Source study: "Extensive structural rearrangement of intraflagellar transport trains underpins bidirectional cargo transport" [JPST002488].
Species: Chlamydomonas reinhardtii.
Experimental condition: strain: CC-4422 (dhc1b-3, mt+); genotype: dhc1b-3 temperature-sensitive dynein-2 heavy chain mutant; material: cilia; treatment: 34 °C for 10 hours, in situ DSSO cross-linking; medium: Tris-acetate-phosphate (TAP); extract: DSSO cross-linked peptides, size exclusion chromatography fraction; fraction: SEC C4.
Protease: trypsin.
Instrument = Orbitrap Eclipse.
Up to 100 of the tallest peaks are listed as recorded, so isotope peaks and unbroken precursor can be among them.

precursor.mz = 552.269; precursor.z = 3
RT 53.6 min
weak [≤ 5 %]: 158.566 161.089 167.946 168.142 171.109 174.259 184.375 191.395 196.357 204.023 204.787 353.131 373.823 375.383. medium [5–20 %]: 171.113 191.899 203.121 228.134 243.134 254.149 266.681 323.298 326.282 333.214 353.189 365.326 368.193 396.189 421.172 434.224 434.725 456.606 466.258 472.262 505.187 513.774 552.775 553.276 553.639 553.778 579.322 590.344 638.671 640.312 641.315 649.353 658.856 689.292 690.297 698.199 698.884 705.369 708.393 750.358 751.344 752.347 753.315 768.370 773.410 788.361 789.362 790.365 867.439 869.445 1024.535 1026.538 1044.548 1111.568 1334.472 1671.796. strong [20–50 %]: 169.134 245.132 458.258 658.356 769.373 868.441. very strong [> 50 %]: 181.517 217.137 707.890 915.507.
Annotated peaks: y3 +SVK = 333.214, y5 +C[Carbamidomethyl]F = 640.312, y6 +Q = 768.370, y7 +V = 867.439, y7^2 = 434.224, b2 +VA = 171.113, b8 = 689.292, b9 +V = 788.361, y6-H2O = 750.358, y6-NH3 = 751.344, b5-H2O = 396.189, y7^2 isotope = 434.725, b8 isotope = 690.297, y6-NH3 isotope = 752.347, b9 isotope = 789.362, b9 2nd isotope = 790.365
Putative IDs: {"VAAGDMSGVVQC[Carbamidomethyl]FSVK": "90%"}
Mods: carbamidomethylation on C12 | Molecular formula: C70H115N19O23S2 | Share of listed intensity explained: 16% | Cleavages seen: 6 of 15 | Source protein: Bardet-biedl syndrome 7 protein (CHLRE_01g043750v5, A0A2K3E7K9) | Position in protein: 35-50 | Species: Chlamydomonas reinhardtii | Precursor neutral mass: 1653.785 Da